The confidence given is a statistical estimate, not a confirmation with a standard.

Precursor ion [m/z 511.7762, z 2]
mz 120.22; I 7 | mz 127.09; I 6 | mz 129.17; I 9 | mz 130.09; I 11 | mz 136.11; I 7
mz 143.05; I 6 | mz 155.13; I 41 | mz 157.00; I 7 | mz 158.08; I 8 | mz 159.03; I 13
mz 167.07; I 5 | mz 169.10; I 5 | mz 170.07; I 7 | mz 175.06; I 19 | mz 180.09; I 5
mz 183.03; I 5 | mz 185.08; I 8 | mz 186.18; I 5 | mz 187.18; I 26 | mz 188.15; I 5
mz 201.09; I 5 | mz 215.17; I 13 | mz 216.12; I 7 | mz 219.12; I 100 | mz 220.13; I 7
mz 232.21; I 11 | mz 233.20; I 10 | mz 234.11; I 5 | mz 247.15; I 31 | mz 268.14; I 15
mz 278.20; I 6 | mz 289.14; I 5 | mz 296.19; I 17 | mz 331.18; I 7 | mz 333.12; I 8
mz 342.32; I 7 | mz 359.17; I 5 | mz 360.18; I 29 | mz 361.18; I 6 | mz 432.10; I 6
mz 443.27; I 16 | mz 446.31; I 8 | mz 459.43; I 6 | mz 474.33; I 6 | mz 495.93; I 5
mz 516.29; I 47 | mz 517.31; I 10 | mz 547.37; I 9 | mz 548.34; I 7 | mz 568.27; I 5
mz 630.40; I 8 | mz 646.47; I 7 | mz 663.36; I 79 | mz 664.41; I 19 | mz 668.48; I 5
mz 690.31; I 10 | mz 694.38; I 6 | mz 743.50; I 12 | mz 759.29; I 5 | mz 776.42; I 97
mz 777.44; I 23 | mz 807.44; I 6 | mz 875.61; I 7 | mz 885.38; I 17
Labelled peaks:
y1 175.06
y2 232.21
y3 331.18
y5 516.29
y6 663.36
y7 776.42
y8 875.61
b2 247.15
b3 360.18
y1-17 158.08
y2-17 215.17
b3-18 342.32
a2 219.12
b3+i 361.18
y5+i 517.31
y6+i 664.41
y7+i 777.44
Match: M(+15.99)VLFGQVGR
Match confidence: near certain
Also possible: none in contention
Modified residues: oxidation on M1 | Molecular formula: C45H75N13O12S | Calculated mass: 1021.5379 Da | Cleavages seen: 7 of 8 | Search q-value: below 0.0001 | From protein: Acetylglutamate kinase (argB, A0QYT0) | Protein positions: 102-110 | Taxon: Mycolicibacterium smegmatis | Measured neutral mass: 1021.538 Da

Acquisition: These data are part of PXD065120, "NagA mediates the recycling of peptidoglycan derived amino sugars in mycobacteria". The origin of the sample is Mycolicibacterium smegmatis. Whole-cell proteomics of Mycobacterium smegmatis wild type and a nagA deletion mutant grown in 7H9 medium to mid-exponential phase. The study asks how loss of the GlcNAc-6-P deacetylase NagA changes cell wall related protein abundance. Protein cleavage by trypsin. The data come from Orbitrap Fusion. MS2 resolution: low (0.5 m/z tolerance).